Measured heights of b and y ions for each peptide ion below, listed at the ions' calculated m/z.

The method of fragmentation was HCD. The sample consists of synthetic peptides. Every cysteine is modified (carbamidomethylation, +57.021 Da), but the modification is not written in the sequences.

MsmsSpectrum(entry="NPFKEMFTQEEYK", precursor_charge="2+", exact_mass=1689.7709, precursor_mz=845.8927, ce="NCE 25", mzs=[147.113, 310.176, 359.171, 616.309, 666.811, 740.345, 788.871, 797.368, 894.418, 944.436, 1075.476, 1204.519, 1332.614], intensities=[19, 53, 55, 26, 19, 91, 100, 50, 16, 42, 67, 94, 51], annotation=["y1+", "y2+", "b3+", "b5+", "y10++", "y11++", "y12++", "y6+", "b7+", "y7+", "y8+", "y9+", "y10+"])

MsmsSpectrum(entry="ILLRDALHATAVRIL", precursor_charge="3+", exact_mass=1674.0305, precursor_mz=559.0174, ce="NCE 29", mzs=[132.102, 227.175, 245.186, 341.716, 401.287, 440.772, 466.787, 500.355, 502.306, 532.832, 552.830, 571.393, 588.348, 590.346, 611.388, 637.883, 668.396, 672.440, 682.425, 724.938, 743.477, 781.480, 795.509, 880.536, 932.568], intensities=[7, 6, 4, 2, 2, 43, 99, 13, 52, 11, 19, 26, 9, 1, 13, 1, 1, 85, 11, 17, 96, 12, 100, 5, 5], annotation=["y1+", "b2+", "y2+", "b6++", "y3+", "y8++", "b8++", "y4+", "b9++", "y10++", "b10++", "y5+", "b11++", "y11++", "b5+", "b12++", "y12++", "y6+", "b6+", "y13++", "y7+", "y14++", "b7+", "y8+", "b8+"])

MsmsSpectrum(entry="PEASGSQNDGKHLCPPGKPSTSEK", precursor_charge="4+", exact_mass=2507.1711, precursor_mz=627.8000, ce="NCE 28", mzs=[147.113, 227.103, 298.140, 324.664, 385.172, 479.910, 494.553, 514.275, 526.904, 541.615, 594.290, 617.972, 620.960, 648.320, 650.832, 657.284, 689.669, 708.676, 719.361, 737.687, 741.326, 761.366, 788.029, 804.380, 811.920, 926.455, 930.489, 1027.542], intensities=[8, 40, 12, 5, 4, 10, 3, 35, 4, 19, 6, 3, 9, 23, 7, 4, 8, 20, 19, 43, 10, 100, 8, 41, 5, 5, 6, 11], annotation=["y1+", "b2+", "b3+", "y6++", "b4+", "y13+++", "b14+++", "y10++", "b15+++", "y15+++", "y11++", "y17+++", "b18+++", "y6+", "y12++", "b7+", "y19+++", "y20+++", "y13++", "y21+++", "b14++", "y22+++", "b23+++", "y23+++", "y15++", "y17++", "y9+", "y10+"])

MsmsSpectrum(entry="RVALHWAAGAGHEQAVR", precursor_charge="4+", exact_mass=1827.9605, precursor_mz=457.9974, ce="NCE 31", mzs=[175.119, 274.187, 289.182, 327.214, 345.224, 370.196, 382.222, 398.707, 409.888, 417.740, 434.225, 440.298, 452.902, 453.259, 462.736, 463.897, 473.283, 481.770, 495.588, 498.254, 517.288, 525.271, 533.773, 545.799, 577.357, 602.326, 614.328, 626.813, 678.850, 739.385, 778.397, 796.406, 924.465, 995.502, 1066.539], intensities=[39, 7, 43, 4, 13, 19, 31, 14, 13, 26, 15, 82, 12, 12, 50, 9, 31, 15, 5, 68, 9, 10, 87, 29, 100, 49, 5, 25, 5, 7, 4, 16, 11, 9, 4], annotation=["y1+", "y2+", "b5++", "b3+", "y3+", "y6++", "b6++", "y7++", "b12+++", "b7++", "y8++", "b4+", "b13+++", "b8++", "y9++", "y13+++", "y4+", "b9++", "b14+++", "y10++", "b10++", "y15+++", "y11++", "b11++", "b5+", "y5+", "b12++", "y12++", "b13++", "y6+", "b15++", "y7+", "y9+", "y10+", "y11+"])

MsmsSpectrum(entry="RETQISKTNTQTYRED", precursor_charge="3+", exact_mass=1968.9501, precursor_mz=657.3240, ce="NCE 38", mzs=[134.045, 258.132, 263.087, 286.151, 314.674, 358.190, 387.199, 419.188, 422.238, 472.762, 515.257, 529.783, 580.307, 582.252, 628.341, 644.336, 671.815, 683.299, 715.373, 811.358, 843.468, 912.406, 944.516, 1026.449, 1058.559, 1127.496, 1255.591, 1342.623], intensities=[5, 7, 2, 10, 1, 7, 15, 17, 2, 37, 100, 11, 6, 33, 71, 2, 2, 75, 70, 45, 42, 54, 3, 47, 3, 46, 5, 6], annotation=["y1+", "b4++", "y2+", "b2+", "b5++", "b6++", "b3+", "y3+", "b7++", "b8++", "b4+", "b9++", "b10++", "y4+", "b5+", "b11++", "y11++", "y5+", "b6+", "y6+", "b7+", "y7+", "b8+", "y8+", "b9+", "y9+", "y10+", "y11+"])

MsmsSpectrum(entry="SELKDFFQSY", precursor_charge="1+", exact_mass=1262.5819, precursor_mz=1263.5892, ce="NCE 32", mzs=[182.081, 217.082, 330.166, 397.172, 458.261, 544.240, 573.288, 691.309, 720.356, 867.425, 934.430, 995.483, 1047.515, 1082.515], intensities=[3, 47, 19, 4, 11, 2, 100, 3, 72, 33, 20, 18, 14, 10], annotation=["y1+", "b2+", "b3+", "y3+", "b4+", "y4+", "b5+", "y5+", "b6+", "b7+", "y7+", "b8+", "y8+", "b9+"])

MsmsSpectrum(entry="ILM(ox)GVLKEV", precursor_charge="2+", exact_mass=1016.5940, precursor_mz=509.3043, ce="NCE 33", mzs=[118.086, 227.175, 247.129, 374.211, 375.224, 396.220, 431.232, 450.765, 452.762, 488.308, 530.301, 587.376, 643.385, 644.398, 791.433, 900.522, 904.517], intensities=[21, 84, 9, 27, 88, 17, 11, 3, 28, 59, 27, 9, 6, 76, 100, 6, 29], annotation=["y1+", "b2+", "y2+", "b3+", "y3+", "y7++", "b4+", "b8++", "y8++", "y4+", "b5+", "y5+", "b6+", "y6+", "y7+", "b8+", "y8+"])